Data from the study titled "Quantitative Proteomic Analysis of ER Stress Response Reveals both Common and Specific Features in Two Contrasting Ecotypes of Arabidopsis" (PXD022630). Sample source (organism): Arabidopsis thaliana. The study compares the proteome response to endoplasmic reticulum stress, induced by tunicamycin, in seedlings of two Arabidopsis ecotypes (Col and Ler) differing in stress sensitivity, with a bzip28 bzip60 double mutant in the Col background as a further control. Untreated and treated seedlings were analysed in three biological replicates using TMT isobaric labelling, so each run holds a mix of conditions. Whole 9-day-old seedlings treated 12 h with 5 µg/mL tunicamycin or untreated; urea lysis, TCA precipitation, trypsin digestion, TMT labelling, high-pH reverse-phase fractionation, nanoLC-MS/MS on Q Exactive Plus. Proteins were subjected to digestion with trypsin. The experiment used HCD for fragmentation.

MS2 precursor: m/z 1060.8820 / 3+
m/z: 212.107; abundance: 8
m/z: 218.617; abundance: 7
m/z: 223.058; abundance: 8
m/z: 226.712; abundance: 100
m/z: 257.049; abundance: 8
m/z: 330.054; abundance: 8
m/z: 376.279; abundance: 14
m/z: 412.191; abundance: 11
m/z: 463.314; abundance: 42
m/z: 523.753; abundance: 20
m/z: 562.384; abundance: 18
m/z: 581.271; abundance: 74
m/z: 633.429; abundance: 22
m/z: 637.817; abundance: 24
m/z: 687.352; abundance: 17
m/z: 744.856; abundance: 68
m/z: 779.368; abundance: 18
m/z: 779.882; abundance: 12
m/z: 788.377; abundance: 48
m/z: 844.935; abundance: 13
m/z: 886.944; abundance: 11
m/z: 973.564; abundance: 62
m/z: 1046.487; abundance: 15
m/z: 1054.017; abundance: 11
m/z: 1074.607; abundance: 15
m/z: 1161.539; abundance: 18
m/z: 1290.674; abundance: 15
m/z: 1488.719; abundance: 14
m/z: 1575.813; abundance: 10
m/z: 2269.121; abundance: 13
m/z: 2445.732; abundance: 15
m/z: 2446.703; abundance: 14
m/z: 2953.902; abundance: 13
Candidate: [TMT6plex]-REC[Carbamidomethyl]QQDDIVDSLTTSETPNEAVSK[TMT6plex] (0.99)
PTMs: a TMT 6/10/11-plex tag on the N-terminus, carbamidomethylation on C3 and a TMT 6/10/11-plex tag on K24; Elemental formula: C125[13C]8H220N34[15N]2O51S; Monoisotopic mass: 3179.5658 Da; Mass error: +18.3 ppm; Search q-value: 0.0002; Protein: Acyl-[acyl-carrier-protein] hydrolase (AXX17_At4g14720, A0A178UY64); Protein's organism: Arabidopsis thaliana; Order taken from the database: R1-D6, S15-E16, P18-E20
Marked peaks:
m/z: 212.107; abundance: 8; id: internal-PN
m/z: 218.617; abundance: 7; id: ?
m/z: 223.058; abundance: 8; id: ?
m/z: 226.712; abundance: 100; id: ?
m/z: 257.049; abundance: 8; id: ?
m/z: 330.054; abundance: 8; id: ?
m/z: 376.279; abundance: 14; id: y1
m/z: 412.191; abundance: 11; id: internal-PNEA
m/z: 463.314; abundance: 42; id: y2
m/z: 523.753; abundance: 20; id: b6++
m/z: 562.384; abundance: 18; id: y3
m/z: 581.271; abundance: 74; id: b7++
m/z: 633.429; abundance: 22; id: y4
m/z: 637.817; abundance: 24; id: b8++
m/z: 687.352; abundance: 17; id: b9++
m/z: 744.856; abundance: 68; id: b10++
m/z: 779.368; abundance: 18; id: b11-H2O++
m/z: 779.882; abundance: 12; id: b11-NH3++
m/z: 788.377; abundance: 48; id: b11++
m/z: 844.935; abundance: 13; id: b12++
m/z: 886.944; abundance: 11; id: b13-NH3++
m/z: 973.564; abundance: 62; id: y7
m/z: 1046.487; abundance: 15; id: b6
m/z: 1054.017; abundance: 11; id: b16++
m/z: 1074.607; abundance: 15; id: y8
m/z: 1161.539; abundance: 18; id: b7
m/z: 1290.674; abundance: 15; id: y10
m/z: 1488.719; abundance: 14; id: b10
m/z: 1575.813; abundance: 10; id: ?
m/z: 2269.121; abundance: 13; id: ?
m/z: 2445.732; abundance: 15; id: ?
m/z: 2446.703; abundance: 14; id: ?
m/z: 2953.902; abundance: 13; id: ?